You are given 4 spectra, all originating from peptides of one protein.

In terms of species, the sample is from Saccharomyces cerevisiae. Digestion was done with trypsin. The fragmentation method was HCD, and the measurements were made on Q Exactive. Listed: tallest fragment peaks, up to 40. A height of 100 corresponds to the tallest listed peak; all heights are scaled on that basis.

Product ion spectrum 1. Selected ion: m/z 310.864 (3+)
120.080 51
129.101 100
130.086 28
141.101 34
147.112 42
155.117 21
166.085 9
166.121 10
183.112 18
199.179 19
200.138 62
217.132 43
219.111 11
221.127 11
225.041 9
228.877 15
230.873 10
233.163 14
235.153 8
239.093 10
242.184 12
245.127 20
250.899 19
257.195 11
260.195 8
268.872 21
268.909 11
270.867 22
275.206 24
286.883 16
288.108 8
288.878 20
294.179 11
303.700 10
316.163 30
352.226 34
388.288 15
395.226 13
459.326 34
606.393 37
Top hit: NIPFAIKK, 0.99
Ions assigned: y1-H2O at 129.101; a2 at 200.138; immonium F at 120.080; y1 at 147.112; y5 at 606.393; y6²⁺ at 352.226; y4 at 459.326; PFA internal at 316.163; y1-NH3 at 130.086; y2 at 275.206; y3 at 388.288; y2-H2O at 257.195; y5²⁺ at 303.700; y6³⁺ at 235.153

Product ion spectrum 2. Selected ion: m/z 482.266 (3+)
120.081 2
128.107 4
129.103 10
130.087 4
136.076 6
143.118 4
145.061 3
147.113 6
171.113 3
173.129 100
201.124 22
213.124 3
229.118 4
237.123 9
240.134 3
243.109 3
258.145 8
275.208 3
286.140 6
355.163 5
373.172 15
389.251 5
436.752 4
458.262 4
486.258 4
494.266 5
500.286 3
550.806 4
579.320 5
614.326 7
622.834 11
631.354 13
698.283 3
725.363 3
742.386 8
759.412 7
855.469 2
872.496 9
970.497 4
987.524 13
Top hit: SLSGLDLQNQNKK, 0.99
Ions assigned: a2 at 173.129; b2 at 201.124; SGLD internal at 373.172; y8 at 987.524; y5 at 631.354; y11²⁺ at 622.834; y1-H2O at 129.103; y7 at 872.496; LSG internal at 258.145; y6-NH3 at 742.386; y6 at 759.412; y5-NH3 at 614.326; GLD internal at 286.140; y1 at 147.113; y8²⁺ at 494.266; y10²⁺ at 579.320; y3 at 389.251; y1-NH3 at 130.087; GL-CO internal at 143.118; LD internal at 229.118; y8-NH3 at 970.497; y7²⁺ at 436.752; y9²⁺ at 550.806; b5 at 458.262; LSG-H2O internal at 240.134; y2 at 275.208; QN internal at 243.109; GL internal at 171.113; SG internal at 145.061; y4-NH3 at 500.286; y7-NH3 at 855.469

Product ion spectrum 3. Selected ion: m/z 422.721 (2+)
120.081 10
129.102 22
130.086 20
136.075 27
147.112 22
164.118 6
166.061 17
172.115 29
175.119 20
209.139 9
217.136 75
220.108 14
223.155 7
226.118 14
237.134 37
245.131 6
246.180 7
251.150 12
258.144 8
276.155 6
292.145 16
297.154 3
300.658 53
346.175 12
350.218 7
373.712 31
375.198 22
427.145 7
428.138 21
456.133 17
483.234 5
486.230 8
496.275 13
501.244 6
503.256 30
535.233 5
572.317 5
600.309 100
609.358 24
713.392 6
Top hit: MLPQAER, 0.99
Ions assigned: y5 at 600.309; a2 at 217.136; y5²⁺ at 300.658; y4 at 503.256; y3 at 375.198; y1 at 175.119; y5-NH3²⁺ at 292.145; PQ internal at 226.118; y4-NH3 at 486.230; b2 at 245.131; y6 at 713.392; PQA internal at 297.154

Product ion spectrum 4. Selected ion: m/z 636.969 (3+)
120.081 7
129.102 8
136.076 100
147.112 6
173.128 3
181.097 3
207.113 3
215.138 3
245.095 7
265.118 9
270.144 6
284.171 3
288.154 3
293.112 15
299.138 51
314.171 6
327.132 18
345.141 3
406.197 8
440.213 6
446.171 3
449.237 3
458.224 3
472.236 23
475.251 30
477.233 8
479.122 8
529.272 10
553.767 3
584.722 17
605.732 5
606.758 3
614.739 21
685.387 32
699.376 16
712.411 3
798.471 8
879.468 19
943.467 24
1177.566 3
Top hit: YYYELAYPM(+15.99)GISASHK, 0.99
Ions assigned: immonium Y at 136.076; a2 at 299.138; y9 at 943.467; y9²⁺ at 472.236; y9-CH4SO at 879.468; b2 at 327.132; y7 at 699.376; YE internal at 293.112; y5 at 529.272; YE-CO internal at 265.118; y1-H2O at 129.102; YELA internal at 477.233; YEL internal at 406.197; PM(+15.99) internal at 245.095; y1 at 147.112; ELA internal at 314.171; y10²⁺ at 553.767; y2 at 284.171; y11 at 1177.566

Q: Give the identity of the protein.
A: RNA-binding protein PIN4 (PIN4, P34217).

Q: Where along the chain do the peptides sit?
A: NIPFAIKK (91-98), MLPQAER (163-169), YYYELAYPMGISASHK (321-336), SLSGLDLQNQNKK (653-665).

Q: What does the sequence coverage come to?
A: 7% (44 of 668 residues).